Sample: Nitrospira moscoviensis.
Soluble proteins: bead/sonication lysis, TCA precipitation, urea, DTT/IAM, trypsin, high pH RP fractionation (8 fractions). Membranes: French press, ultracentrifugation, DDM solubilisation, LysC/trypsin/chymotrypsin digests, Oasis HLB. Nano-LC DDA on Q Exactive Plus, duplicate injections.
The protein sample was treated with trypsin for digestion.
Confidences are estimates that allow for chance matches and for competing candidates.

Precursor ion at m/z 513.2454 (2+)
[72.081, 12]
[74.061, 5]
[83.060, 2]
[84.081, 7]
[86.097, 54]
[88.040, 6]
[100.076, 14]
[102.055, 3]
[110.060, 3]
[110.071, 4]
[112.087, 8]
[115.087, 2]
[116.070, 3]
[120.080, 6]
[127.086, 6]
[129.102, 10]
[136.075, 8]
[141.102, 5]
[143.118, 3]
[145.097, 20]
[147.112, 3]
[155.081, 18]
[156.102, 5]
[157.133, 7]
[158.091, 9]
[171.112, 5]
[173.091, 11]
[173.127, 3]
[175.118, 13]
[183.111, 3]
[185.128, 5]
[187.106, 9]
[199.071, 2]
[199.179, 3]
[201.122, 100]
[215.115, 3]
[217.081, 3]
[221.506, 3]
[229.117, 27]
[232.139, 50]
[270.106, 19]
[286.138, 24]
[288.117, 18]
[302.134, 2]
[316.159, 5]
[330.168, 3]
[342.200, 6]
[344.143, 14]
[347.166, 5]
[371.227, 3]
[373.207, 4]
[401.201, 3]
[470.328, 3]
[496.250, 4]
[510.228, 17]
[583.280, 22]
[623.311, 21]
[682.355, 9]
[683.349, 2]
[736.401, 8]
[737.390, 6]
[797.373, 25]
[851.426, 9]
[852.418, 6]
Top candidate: DIDVSYTGR
ID confidence: 99%
Other contenders: nothing close
Formula: C43H68N12O17 | Calculated monoisotopic mass: 1024.4825 Da | Mass error: -6.1 ppm | Intensity explained: 54% | Cleavages seen: 6 of 8 | Protein match: Spore protein YkvP/CgeB glycosyl transferase-like domain-containing protein (NITMOv2_3517, A0A0K2GGE9) | Protein positions: 177-185 | Stretches of unproven order: D1-I2, Y6-T7
Interpreted peaks: imm(V) 72.08; imm(T) 74.06; imm(L/I) 86.10; a1 88.04; imm(R-17) 112.09; imm(Y) 136.08; y1-17 158.09; y1 175.12; VS internal 187.11; a2 201.12; y2-17 215.12; b2 229.12; y2 232.14; DVS internal 302.13; y3-17 316.16; b3 344.14; y4 496.25; y5 583.28; y7 797.37
Probable co-eluting peptide: ATDLLYDGR (2+), giving b2 173.09; b3 288.12; y3 347.17; b4 401.20; y4 510.23; y5 623.31; y7 851.43